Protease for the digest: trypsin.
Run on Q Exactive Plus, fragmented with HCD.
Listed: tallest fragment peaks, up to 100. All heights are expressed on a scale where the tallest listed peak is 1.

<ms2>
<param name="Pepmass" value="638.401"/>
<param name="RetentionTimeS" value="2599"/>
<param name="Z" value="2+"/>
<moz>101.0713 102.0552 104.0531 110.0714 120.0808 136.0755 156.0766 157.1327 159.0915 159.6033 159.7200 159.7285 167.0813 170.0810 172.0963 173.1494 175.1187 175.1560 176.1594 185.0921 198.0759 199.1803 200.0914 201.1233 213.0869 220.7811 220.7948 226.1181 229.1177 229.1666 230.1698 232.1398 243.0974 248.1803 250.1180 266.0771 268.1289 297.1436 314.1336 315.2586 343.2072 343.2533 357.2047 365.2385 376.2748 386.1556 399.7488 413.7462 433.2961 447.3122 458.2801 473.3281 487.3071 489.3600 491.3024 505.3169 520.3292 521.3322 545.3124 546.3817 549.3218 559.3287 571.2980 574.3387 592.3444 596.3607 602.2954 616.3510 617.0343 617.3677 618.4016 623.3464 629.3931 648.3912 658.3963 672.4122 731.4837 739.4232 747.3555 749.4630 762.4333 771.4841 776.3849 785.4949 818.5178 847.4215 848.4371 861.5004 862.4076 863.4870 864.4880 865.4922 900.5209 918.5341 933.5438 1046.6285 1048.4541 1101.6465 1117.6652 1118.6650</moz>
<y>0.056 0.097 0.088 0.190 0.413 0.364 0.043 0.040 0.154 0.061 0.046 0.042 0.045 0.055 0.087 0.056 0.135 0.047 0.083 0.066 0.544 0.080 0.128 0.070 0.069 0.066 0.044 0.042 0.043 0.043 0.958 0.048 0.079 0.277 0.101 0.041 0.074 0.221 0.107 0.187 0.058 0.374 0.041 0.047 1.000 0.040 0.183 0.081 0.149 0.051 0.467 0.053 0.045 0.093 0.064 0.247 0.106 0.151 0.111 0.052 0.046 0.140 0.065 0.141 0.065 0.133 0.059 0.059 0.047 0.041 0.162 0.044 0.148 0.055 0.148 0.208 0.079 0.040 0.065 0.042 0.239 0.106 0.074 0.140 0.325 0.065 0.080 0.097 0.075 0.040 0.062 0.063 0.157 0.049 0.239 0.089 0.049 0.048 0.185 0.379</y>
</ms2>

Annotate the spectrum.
{"y1": 376.2748, "y2": 505.3169, "y3": 618.4016, "y4": 731.4837, "y5": 818.5178, "y6": 933.5438, "b1": 343.2533, "b2": 458.2801, "b3": 545.3124, "b4": 658.3963, "b5": 771.4841, "b6": 900.5209, "y2-H2O": 487.3071, "a1": 315.2586, "parent-H2O 2+": 629.3931, "immonium E": 102.0552, "whole tag": 230.1698}

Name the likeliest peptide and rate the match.
(tmt)-IN(deam)SLLEK(tmt)
Probability correct: 99%

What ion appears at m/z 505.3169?
That's y2 at m/z 505.3169, in other words the last 2 residues (EK), charge 1+.

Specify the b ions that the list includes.
b1, b2, b3, b4, b5 and b6.

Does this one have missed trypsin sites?
There are none.

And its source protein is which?
Chaperone protein HtpG (htpG, A0ABX6NKX9), residues 629 to 635.